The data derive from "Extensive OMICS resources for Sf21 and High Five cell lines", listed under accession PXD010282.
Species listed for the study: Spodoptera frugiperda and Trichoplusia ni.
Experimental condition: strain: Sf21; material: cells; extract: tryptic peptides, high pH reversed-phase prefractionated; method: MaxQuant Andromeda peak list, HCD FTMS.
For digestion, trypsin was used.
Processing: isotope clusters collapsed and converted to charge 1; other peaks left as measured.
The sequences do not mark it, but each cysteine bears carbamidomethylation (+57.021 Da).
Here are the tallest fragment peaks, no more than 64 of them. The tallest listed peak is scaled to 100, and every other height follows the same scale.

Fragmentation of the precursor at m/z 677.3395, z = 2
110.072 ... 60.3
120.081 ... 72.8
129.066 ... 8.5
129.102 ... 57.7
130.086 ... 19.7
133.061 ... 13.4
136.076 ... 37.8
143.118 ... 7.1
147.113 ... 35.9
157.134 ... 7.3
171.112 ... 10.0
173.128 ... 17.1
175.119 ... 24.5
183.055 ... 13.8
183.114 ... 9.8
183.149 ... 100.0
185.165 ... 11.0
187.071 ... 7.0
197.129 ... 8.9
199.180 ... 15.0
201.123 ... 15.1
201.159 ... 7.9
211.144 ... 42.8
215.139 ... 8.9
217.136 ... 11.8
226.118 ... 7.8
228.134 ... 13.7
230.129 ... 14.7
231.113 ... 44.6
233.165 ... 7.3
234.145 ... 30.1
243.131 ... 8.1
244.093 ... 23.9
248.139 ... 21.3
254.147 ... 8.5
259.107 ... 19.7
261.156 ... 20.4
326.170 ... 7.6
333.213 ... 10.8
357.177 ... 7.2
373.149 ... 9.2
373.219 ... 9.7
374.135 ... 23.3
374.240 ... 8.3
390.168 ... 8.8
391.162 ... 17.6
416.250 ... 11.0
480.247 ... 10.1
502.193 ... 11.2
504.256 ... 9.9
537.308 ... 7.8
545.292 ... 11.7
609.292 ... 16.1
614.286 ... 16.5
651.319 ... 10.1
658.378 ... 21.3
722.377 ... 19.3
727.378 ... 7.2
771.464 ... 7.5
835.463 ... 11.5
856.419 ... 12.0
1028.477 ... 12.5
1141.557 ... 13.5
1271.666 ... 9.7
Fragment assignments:
  147.113 y1+
  234.145 y2+
  333.213 y3+
  480.247 y4+
  609.292 y5+
  722.377 y6+
  835.463 y7+
  391.162 b3+
  129.102 y1-H2O+
  130.086 y1-NH3+
  416.250 y4-CH4SO+
  545.292 y5-CH4SO+
  658.378 y6-CH4SO+
  771.464 y7-CH4SO+
  259.107 b2-NH3+
  373.149 b3-H2O+
  374.135 b3-NH3+
  502.193 b4-NH3+
  727.378 b6-H2O+
  856.419 b7-H2O+
  248.139 a2+
  357.177 DQL internal
  390.168 LEM[+15.9949] internal
  120.081 Imm-F
Top hit: QFDQLLEM[+15.9949]VSK (high)
PTMs: oxidation on M8 | Elemental formula: C59H96N14O20S | Precursor mass error: -0.1 ppm | Explained intensity: 41% | Precursor neutral mass: 1352.664 Da | Stretches of unproven order: Q1-D3